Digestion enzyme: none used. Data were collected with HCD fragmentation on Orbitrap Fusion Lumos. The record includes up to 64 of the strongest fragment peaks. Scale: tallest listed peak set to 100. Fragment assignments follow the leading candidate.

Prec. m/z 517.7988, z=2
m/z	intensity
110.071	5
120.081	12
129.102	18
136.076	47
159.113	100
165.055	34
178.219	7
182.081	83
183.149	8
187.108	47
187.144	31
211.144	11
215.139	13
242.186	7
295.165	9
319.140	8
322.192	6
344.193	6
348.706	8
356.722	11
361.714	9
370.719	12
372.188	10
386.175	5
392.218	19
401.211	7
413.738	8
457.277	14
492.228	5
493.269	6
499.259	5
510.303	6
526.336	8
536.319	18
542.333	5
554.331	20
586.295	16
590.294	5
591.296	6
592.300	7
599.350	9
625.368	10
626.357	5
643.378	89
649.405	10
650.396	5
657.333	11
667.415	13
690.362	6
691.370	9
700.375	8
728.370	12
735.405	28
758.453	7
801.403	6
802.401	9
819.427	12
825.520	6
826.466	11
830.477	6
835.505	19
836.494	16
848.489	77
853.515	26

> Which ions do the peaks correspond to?
136.08 -> imm(Y) | 159.11 -> a2 | 182.08 -> y1 | 183.15 -> internal PL-CO | 187.11 -> b2 | 211.14 -> internal PL | 242.19 -> internal IK | 295.17 -> y2 | 322.19 -> b6++ | 344.19 -> internal KNT | 361.71 -> b7-H2O++ | 370.72 -> b7++ | 392.22 -> y3 | 457.28 -> internal IKNT | 493.27 -> y4 | 542.33 -> b5 | 625.37 -> b6-H2O | 626.36 -> b6-NH3 | 643.38 -> b6 | 735.41 -> y6 | 825.52 -> a8 | 830.48 -> y7-H2O | 835.51 -> b8-H2O | 836.49 -> b8-NH3 | 848.49 -> y7 | 853.52 -> b8

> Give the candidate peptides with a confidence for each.
  SVIKNTPLY (confidence 0.99)

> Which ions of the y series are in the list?
y1, y2, y3, y4, y6 and y7.

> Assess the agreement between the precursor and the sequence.
The m/z calculates to 517.7977, so the error is +2.2 ppm.